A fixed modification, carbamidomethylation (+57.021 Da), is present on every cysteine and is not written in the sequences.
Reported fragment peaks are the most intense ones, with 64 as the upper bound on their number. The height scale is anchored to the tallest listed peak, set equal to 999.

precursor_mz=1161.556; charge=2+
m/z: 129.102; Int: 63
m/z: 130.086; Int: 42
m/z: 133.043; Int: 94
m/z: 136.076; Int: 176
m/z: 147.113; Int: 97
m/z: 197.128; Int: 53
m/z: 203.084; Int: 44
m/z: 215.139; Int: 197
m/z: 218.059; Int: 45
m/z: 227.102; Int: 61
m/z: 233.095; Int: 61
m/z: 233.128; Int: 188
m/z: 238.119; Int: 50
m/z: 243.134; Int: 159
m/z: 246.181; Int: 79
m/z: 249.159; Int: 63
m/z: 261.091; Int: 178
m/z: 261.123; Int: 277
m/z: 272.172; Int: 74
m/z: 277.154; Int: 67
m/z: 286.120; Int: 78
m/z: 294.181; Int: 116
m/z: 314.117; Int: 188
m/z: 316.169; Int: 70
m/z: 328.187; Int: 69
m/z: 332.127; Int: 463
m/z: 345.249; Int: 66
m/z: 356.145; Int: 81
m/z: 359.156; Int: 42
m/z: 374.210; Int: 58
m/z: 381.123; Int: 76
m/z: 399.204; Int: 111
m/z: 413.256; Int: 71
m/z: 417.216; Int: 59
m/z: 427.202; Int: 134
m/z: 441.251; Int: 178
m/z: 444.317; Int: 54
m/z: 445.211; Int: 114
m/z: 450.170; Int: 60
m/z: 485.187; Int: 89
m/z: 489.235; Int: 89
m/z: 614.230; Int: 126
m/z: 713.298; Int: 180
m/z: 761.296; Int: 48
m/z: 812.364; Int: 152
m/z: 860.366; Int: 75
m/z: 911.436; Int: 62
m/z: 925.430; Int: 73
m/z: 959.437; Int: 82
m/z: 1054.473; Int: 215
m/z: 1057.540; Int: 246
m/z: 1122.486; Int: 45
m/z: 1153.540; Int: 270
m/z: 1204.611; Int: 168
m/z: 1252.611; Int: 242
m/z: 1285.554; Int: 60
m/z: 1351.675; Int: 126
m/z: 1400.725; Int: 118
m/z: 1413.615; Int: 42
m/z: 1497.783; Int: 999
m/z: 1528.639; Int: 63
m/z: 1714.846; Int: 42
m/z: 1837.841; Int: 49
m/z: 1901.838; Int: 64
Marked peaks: [(129.102, "y1-18"), (130.086, "y1-17"), (133.043, "imm(C(cam))"), (136.076, "imm(Y)"), (147.113, "y1"), (197.128, "internal-PV"), (203.084, "internal-MA"), (218.059, "internal-GC"), (227.102, "internal-PE"), (233.095, "a2"), (246.181, "y2"), (249.159, "internal-LY-28"), (261.091, "b2"), (277.154, "internal-LY"), (294.181, "internal-PPV"), (314.117, "b3-18"), (316.169, "internal-MAL"), (328.187, "internal-EVV"), (332.127, "b3"), (345.249, "y3"), (356.145, "internal-PEE"), (381.123, "internal-YGC"), (417.216, "a4"), (427.202, "b4-18"), (441.251, "internal-PPVF"), (444.317, "y4"), (445.211, "b4"), (485.187, "internal-PEEE"), (614.230, "internal-PEEEE"), (713.298, "internal-PEEEEV"), (1057.540, "y9"), (1204.611, "y10"), (1400.725, "y12"), (1497.783, "y13"), (1714.846, "y15")]
Top hit: EMALYGCPPVFPEEEEVVVK
Est. probability: 99%
Mods: only the fixed ones | Monoisotopic mass: 2321.0960 Da | Share of listed intensity explained: 60%

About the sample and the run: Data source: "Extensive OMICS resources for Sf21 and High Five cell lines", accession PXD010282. Species in the dataset: Spodoptera frugiperda and Trichoplusia ni. Digestion protease: trypsin. These are deconvoluted peaks, so an ion of higher charge, the precursor included, can appear at its 1+ m/z.